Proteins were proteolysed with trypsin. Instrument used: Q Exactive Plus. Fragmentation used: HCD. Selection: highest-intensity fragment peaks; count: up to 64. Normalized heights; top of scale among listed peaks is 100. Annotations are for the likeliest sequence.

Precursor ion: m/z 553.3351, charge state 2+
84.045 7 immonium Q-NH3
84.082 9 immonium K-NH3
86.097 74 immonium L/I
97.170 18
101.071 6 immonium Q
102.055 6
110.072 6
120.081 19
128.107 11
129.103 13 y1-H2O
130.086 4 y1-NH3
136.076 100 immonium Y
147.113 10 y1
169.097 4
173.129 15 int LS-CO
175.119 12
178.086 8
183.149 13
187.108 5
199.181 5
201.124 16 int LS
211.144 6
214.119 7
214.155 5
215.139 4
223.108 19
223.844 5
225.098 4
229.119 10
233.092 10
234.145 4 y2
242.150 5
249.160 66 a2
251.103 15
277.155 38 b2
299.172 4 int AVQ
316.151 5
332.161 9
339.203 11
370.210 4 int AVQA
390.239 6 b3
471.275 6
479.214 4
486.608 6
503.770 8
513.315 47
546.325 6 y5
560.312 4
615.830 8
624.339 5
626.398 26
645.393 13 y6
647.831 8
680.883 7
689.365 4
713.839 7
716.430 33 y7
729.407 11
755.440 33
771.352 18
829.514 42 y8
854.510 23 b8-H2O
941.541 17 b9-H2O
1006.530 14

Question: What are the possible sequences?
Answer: YLIAVQALSK
Assignment confidence: firm, 99%
Not ruled out: -
Looks chimeric with: YSVELPQLR (2+), giving y1 175.119 | b2 251.103 | b4 479.214 | y4 513.315 | y5 626.398 | y6 755.440